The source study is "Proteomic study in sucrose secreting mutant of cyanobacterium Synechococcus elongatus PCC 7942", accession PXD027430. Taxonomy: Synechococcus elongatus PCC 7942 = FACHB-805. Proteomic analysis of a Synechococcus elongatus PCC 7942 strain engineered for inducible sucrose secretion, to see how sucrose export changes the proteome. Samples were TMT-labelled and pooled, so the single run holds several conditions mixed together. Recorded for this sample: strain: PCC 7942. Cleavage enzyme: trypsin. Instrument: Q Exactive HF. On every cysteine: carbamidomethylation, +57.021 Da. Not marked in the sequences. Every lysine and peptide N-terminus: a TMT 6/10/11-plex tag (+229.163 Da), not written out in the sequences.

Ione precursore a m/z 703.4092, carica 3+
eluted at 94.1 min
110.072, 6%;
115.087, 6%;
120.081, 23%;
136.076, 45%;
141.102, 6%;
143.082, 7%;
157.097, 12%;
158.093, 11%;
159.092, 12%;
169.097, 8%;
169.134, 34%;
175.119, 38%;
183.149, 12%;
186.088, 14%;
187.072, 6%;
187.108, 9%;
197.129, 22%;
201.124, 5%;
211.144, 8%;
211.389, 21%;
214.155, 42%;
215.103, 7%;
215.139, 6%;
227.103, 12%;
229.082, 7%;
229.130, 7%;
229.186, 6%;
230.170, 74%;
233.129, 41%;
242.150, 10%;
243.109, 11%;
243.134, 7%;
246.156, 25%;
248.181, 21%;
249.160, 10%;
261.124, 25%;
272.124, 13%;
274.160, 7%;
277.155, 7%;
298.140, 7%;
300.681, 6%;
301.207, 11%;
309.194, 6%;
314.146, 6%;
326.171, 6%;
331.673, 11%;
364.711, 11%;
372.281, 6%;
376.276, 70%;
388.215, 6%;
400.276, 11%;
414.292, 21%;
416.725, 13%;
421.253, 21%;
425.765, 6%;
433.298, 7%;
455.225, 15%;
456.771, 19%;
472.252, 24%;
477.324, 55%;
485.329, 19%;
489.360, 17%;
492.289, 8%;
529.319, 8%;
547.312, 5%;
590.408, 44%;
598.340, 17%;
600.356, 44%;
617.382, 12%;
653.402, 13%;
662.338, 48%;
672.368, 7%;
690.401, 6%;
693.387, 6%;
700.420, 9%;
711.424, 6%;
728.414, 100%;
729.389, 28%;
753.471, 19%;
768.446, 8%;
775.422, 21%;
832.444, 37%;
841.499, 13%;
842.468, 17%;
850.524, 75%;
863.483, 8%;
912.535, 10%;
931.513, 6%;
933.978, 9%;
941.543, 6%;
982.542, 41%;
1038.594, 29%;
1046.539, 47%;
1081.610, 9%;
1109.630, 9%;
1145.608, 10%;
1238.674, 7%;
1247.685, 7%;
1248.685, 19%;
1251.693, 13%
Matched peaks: {"376.276": "y(1)", "477.324": "y(2)", "590.408": "y(3)", "753.471": "y(4)", "850.524": "y(5)", "425.765": "y(5)++", "400.276": "b(2)", "547.312": "b(3)", "662.338": "b(4)", "775.422": "b(5)", "832.444": "b(6)", "931.513": "b(7)", "1046.539": "b(8)", "1145.608": "b(9)", "598.340": "b(4)-CH4SO", "711.424": "b(5)-CH4SO", "768.446": "b(6)-CH4SO", "982.542": "b(8)-CH4SO", "1081.610": "b(9)-CH4SO", "372.281": "a(2)", "272.124": "GVD internal", "136.076": "immonium Y", "230.170": "cleaved tag"}
Peptide: GIM(+15.99)DLGVDVLPYLTK
Match confidence: 0.99
PTMs: oxidation on M3
Formula: C91[13C]8H164N18[15N]2O27S
Intensity explained: 37%
Bonds covered: 13 of 14
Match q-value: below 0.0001
Probable second peptide in the scan: AIADQIAAAGGQYLEAPVLGSLPEAR (4+), giving y(1) 175.119, y(2) 246.156, b(2) 414.292, y(4) 472.252, b(3) 485.329, b(4) 600.356, y(6) 672.368, b(5) 728.414, y(7) 729.389, b(6) 841.499, y(8) 842.468, b(7) 912.535, y(9) 941.543, y(10) 1038.594, y(11) 1109.630, y(12) 1238.674